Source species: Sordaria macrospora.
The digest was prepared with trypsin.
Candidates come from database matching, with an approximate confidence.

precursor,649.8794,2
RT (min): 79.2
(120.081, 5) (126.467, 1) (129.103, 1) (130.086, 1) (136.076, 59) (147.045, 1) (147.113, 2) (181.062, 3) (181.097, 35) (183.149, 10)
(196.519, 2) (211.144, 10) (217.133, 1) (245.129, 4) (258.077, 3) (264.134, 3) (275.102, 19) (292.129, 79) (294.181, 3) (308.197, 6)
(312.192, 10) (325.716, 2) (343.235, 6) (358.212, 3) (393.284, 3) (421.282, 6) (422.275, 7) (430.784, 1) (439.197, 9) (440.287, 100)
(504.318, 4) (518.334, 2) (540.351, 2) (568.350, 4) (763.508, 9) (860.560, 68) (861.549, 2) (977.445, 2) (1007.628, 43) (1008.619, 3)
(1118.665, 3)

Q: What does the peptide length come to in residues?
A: 11 residues.

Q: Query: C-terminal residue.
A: That is lysine (K).

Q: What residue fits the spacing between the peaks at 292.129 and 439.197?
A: Spacing 147.068 -> phenylalanine (F), residue mass 147.068.

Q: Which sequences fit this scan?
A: YQFPLPIPPVK
How sure: near certain, 99%
Alternatives: none close

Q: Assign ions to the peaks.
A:
y1 147.113
y3 343.235
y4 440.287
y6(2+) 325.716
y7 763.508
y8 860.560
y8(2+) 430.784
y9 1007.628
y9(2+) 504.318
y10(2+) 568.350
b2 292.129
b3 439.197
y1-H2O 129.103
y1-NH3 130.086
y8-NH3(2+) 422.275
y10-NH3 1118.665
b2-NH3 275.102
a2 264.134
internal PL-CO 183.149
internal PL 211.144
internal FP-CO 217.133
internal FP 245.129
internal PPV 294.181
internal PLP 308.197
internal FPL 358.212
internal PLPI 421.282
internal PLPIP 518.334
imm. F 120.081
imm. Y 136.076

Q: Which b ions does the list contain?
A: b2 and b3.

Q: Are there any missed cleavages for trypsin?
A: Missed sites: 0.